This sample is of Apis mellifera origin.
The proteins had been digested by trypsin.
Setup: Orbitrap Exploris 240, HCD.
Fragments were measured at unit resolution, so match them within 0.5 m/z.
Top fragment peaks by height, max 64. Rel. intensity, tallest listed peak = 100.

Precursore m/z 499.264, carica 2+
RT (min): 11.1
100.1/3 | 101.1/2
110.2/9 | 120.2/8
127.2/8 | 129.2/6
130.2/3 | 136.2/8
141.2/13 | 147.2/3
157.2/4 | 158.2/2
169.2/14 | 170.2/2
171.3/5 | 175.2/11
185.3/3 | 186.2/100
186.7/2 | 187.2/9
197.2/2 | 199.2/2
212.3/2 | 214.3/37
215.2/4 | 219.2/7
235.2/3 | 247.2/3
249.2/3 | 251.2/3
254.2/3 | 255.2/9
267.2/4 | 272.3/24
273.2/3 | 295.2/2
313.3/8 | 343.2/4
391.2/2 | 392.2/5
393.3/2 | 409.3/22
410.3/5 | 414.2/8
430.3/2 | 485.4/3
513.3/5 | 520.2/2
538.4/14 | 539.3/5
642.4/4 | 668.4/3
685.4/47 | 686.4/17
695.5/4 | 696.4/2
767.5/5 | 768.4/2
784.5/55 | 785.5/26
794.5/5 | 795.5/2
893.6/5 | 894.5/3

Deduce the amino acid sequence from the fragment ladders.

The precursor ion (m/z 499.264, charge 2+) has a neutral mass of 996.513 Da.

The y ladder begins at 19.018 (water plus a proton) and is read from the C-terminus:
y1 175.2: +156.2 = R
y2 272.3: +97.1 = P
y3 409.3: +137.0 = H
y4 538.4: +129.1 = E
y5 685.4: +147.0 = F
y6 784.5: +99.1 = V
MH+ exceeds the last y ion by 213.0, corresponding to a gap (could be G + R, or N + V, in either order)

b ions, from the N-terminus, starting at a proton (1.007):
b2 214.3: +213.3 = a gap (could be G + R, or N + V, in either order)
b3 313.3: +99.0 = V

These steps get as far as <gap 213.3>VFEHPR, leaving the gaps open.

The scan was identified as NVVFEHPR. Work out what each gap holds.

Gap 213.3 -> NV (213.111)
Peptide mass: 996.514 Da (calculated).

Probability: 0.99
Ions assigned: {"186.2": "a2", "784.5": "y6", "685.4": "y5", "214.3": "b2", "785.5": "y6 isotope", "272.3": "y2", "409.3": "y3", "686.4": "y5 isotope", "538.4": "y4", "175.2": "y1", "110.2": "Imm-H", "255.2": "y2-NH3", "313.3": "b3", "120.2": "Imm-F", "392.2": "y3-NH3", "410.3": "y3 isotope", "539.3": "y4 isotope", "767.5": "y6-NH3", "343.2": "y5++", "157.2": "y1-H2O", "668.4": "y5-NH3", "768.4": "y6-NH3 isotope", "295.2": "b3-H2O", "197.2": "b2-NH3"}